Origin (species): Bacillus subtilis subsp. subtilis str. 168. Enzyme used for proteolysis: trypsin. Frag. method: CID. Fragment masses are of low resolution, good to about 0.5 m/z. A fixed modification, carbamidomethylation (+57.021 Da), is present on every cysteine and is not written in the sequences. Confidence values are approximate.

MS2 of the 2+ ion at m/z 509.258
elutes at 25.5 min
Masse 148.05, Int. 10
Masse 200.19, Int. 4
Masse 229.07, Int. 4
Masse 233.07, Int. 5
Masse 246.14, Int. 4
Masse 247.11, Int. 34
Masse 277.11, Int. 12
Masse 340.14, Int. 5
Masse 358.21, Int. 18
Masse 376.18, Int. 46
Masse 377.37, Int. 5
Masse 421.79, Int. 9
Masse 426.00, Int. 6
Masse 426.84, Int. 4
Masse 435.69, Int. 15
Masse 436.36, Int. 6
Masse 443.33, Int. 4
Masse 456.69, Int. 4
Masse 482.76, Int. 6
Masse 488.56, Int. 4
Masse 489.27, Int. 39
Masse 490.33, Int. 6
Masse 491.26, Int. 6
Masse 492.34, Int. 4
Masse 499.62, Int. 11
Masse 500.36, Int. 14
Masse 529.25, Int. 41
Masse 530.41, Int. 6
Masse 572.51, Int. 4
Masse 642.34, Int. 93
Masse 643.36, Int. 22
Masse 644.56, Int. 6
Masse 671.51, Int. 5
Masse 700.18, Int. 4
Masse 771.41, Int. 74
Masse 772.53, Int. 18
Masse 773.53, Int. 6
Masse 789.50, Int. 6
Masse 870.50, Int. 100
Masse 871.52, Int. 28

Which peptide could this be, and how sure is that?
AKDDVIEVE (prob. 99%)

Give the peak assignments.
m/z 870.50: b8+
m/z 642.34: b6+
m/z 771.41: b7+
m/z 376.18: y3+
m/z 529.25: b5+
m/z 489.27: y4+
m/z 247.11: y2+
m/z 871.52: b8+ isotope
m/z 643.36: b6+ isotope
m/z 358.21: y3-H2O+
m/z 772.53: b7+ isotope
m/z 435.69: b8++
m/z 500.36: prec-H2O++
m/z 148.05: y1+
m/z 490.33: y4+ isotope
m/z 530.41: b5+ isotope
m/z 377.37: y3+ isotope
m/z 200.19: b2+
m/z 229.07: y2-H2O+

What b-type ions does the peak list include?
b2, b5, b6, b7 and b8.

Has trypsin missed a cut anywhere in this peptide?
1, C-terminal to K2.